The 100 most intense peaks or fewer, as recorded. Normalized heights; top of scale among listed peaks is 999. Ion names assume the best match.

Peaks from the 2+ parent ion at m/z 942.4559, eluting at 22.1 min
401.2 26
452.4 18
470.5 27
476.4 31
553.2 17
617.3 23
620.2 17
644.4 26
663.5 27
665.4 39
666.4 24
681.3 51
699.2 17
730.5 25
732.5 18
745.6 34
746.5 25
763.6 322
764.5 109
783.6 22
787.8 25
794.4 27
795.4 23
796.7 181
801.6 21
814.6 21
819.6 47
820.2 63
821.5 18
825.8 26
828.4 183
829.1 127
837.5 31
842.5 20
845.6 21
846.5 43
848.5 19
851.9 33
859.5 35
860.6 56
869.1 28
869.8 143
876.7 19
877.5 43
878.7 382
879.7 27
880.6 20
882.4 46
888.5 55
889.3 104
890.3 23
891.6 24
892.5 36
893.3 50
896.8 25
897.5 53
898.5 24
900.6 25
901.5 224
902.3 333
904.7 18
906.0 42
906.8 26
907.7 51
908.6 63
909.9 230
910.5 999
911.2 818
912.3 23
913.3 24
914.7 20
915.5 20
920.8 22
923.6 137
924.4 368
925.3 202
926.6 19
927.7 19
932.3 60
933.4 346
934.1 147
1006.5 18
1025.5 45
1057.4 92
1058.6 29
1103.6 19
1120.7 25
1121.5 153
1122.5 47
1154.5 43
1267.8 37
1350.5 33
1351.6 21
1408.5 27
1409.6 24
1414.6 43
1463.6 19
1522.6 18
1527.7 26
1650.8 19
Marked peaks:
878.7: y8
933.4: precursor-H2O 2+
763.6: y7
828.4: y14 2+
1121.5: b9
869.8: b15 2+
764.5: y7 iso1
1122.5: b9 iso1
1025.5: y9
1154.5: y10
1267.8: y11
859.5: b7
476.4: y4
470.5: b4
879.7: y8 iso1
1527.7: y13
730.5: b6
Sequence: IDKLM[Oxidation]IEM[Oxidation]DGTENKSK, probability 0.99
Mods: oxidation on M5 and oxidation on M8; Calculated monoisotopic mass: 1882.9016 Da; Bonds covered: 10 of 15; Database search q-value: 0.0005

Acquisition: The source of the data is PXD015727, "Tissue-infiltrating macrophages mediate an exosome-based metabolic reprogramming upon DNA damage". The sample was obtained from Mus musculus. Experimental condition: run type: fraction series; material: bone marrow-derived macrophage conditioned medium; medium: serum-free medium; time: 24 hours culture; extract: SDS-PAGE gel slices, in-gel trypsin digest. Proteolysis: trypsin. Data were collected on LTQ Orbitrap. Low-resolution MS/MS; allow 0.5 m/z on fragment masses.